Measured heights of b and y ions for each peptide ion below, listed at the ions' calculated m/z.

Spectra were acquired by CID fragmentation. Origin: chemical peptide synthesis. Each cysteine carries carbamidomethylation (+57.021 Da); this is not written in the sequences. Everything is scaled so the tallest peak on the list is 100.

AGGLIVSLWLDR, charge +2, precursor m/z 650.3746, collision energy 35
mz[290.1459]=12 = y(2); mz[299.1714]=18 = b(4); mz[403.2299]=19 = y(3); mz[412.2554]=32 = b(5); mz[501.2926]=2 = y(8)++; mz[511.3239]=43 = b(6);
mz[557.8346]=5 = y(9)++; mz[586.3453]=10 = y(10)++; mz[589.3093]=62 = y(4); mz[598.3559]=35 = b(7); mz[614.8561]=19 = y(11)++; mz[702.3933]=26 = y(5);
mz[711.4399]=20 = b(8); mz[789.4254]=77 = y(6); mz[888.4938]=100 = y(7); mz[897.5193]=14 = b(9); mz[1001.5778]=38 = y(8); mz[1010.6033]=14 = b(10);
mz[1125.6302]=5 = b(11); mz[1171.6833]=1 = y(10)

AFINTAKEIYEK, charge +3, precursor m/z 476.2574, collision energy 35
mz[219.1128]=6 = b(2); mz[548.2877]=5 = y(9)++; mz[604.8297]=100 = y(10)++; mz[678.3639]=11 = y(11)++

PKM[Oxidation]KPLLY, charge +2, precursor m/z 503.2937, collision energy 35
mz[182.0812]=6 = y(1); mz[226.1550]=10 = b(2); mz[295.1652]=7 = y(2); mz[356.2147]=6 = b(6)++; mz[373.1904]=6 = b(3); mz[390.7198]=1 = y(6)++;
mz[412.7568]=100 = b(7)++; mz[454.7673]=15 = y(7)++; mz[598.3381]=1 = b(5); mz[633.3970]=5 = y(5); mz[711.4222]=7 = b(6); mz[780.4324]=20 = y(6);
mz[824.5063]=6 = b(7); mz[908.5274]=2 = y(7)

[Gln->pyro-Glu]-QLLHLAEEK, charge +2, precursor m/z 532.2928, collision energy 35
mz[276.1554]=43 = y(2); mz[363.6927]=51 = y(6)++; mz[405.1980]=8 = y(3); mz[420.2347]=21 = y(7)++; mz[459.2400]=1 = b(8)++; mz[475.2664]=64 = b(4);
mz[476.2351]=79 = y(4); mz[476.7767]=14 = y(8)++; mz[588.3504]=40 = b(5); mz[589.3192]=87 = y(5); mz[659.3875]=30 = b(6); mz[726.3781]=28 = y(6);
mz[788.4301]=100 = b(7); mz[839.4622]=2 = y(7); mz[917.4727]=35 = b(8)

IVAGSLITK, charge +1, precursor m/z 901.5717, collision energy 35
mz[284.1969]=5 = b(3); mz[341.2183]=5 = b(4); mz[361.2445]=18 = y(3); mz[428.2504]=19 = b(5); mz[474.3286]=17 = y(4); mz[541.3344]=77 = b(6);
mz[561.3607]=12 = y(5); mz[618.3821]=46 = y(6); mz[654.4185]=40 = b(7); mz[689.4192]=100 = y(7); mz[755.4662]=19 = b(8); mz[788.4876]=9 = y(8)

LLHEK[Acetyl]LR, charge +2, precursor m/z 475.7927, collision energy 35
mz[175.1190]=1 = y(1); mz[227.1754]=2 = b(2); mz[288.2030]=2 = y(2); mz[362.7086]=100 = y(5)++; mz[364.2343]=9 = b(3); mz[419.2507]=9 = y(6)++;
mz[458.3085]=16 = y(3); mz[493.2769]=2 = b(4); mz[587.3511]=15 = y(4); mz[663.3824]=1 = b(5); mz[724.4100]=14 = y(5); mz[776.4665]=2 = b(6)